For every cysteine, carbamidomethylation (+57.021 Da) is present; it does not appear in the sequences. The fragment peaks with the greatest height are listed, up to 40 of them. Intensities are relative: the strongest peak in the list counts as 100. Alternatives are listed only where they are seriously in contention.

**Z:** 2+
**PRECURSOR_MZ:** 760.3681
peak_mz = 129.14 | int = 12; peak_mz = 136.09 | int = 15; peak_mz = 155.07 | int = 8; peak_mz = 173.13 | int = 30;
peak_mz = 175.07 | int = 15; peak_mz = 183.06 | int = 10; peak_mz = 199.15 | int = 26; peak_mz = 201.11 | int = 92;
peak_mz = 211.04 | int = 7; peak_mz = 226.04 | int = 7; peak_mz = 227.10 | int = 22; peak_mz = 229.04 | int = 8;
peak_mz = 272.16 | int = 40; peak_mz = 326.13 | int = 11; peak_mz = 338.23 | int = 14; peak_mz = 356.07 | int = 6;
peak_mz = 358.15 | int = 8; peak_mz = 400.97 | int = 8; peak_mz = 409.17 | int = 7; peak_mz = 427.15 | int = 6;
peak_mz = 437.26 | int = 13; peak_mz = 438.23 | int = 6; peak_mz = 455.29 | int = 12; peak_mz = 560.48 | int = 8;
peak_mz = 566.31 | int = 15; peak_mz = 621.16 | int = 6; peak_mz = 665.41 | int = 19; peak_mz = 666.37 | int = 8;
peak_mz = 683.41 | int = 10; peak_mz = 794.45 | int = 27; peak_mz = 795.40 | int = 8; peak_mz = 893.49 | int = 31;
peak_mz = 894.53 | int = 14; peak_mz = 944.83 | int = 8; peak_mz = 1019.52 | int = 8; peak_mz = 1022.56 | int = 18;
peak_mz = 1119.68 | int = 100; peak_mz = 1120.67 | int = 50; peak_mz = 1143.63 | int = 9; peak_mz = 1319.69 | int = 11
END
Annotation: 175.07 y1; 338.23 y2; 437.26 y3; 566.31 y4; 665.41 y5; 794.45 y6; 893.49 y7; 1022.56 y8; 1119.68 y9; 560.48 y9²⁺; 1319.69 y11; 201.11 b2; 272.16 b3; 183.06 b2-H2O; 173.13 a2; 136.09 imm. Y; 666.37 y5 iso1; 795.40 y6 iso1; 894.53 y7 iso1; 1120.67 y9 iso1
What it could be: {"AEAEPEVEVEVYR": 0.99}
Modified residues: none
Chemical formula: C66H102N16O25
Precursor mass error: +0.9 ppm
Share of listed intensity explained: 73%
Bonds covered: 11 of 12
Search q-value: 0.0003
Neutral mass: 1518.722 Da

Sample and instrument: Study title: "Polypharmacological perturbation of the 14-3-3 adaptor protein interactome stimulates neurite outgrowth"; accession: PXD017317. Sample species: Rattus norvegicus. Proteolysis: trypsin. Spectrometer: Orbitrap Fusion. Fragment tolerance: 0.5 m/z.